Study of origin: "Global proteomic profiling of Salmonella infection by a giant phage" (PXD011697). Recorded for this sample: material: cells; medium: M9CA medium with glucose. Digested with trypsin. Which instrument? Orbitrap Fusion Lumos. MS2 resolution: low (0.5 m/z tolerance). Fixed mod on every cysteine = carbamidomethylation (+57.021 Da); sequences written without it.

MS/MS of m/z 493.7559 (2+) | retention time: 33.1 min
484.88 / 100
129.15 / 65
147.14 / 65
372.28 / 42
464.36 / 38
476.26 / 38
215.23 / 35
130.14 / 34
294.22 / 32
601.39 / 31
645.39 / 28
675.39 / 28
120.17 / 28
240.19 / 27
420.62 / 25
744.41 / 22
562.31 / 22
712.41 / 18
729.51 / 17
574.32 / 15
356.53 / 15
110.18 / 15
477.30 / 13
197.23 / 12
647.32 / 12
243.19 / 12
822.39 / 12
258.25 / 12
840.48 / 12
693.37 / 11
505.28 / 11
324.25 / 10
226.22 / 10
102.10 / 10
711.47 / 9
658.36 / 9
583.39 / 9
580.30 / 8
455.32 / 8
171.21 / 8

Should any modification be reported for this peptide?
None to report.

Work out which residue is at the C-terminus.
Lysine, K.

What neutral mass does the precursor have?
985.497 Da [(m/z − 1.00728) × 2].

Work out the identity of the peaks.
484.88 prec-H2O(2+)
129.15 y1-H2O
147.14 y1
464.36 y4
294.22 y2
601.39 y5
675.39 b6-H2O
120.17 imm F
240.19 b2-H2O
562.31 b5-H2O
712.41 y6-NH3
729.51 y6
110.18 imm H
822.39 b7-H2O
258.25 b2
840.48 b7
693.37 b6
505.28 b4-H2O
102.10 a1
711.47 y6-H2O
583.39 y5-H2O
580.30 b5

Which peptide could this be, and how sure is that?
  EQQHGLFK: 99%

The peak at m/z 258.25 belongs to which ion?
m/z 258.25 = b2; the first 2 residues (EQ), charge 1+.

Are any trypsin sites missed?
None were missed.

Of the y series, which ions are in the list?
y1, y2, y4, y5 and y6.

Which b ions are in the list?
b2, b5, b6 and b7.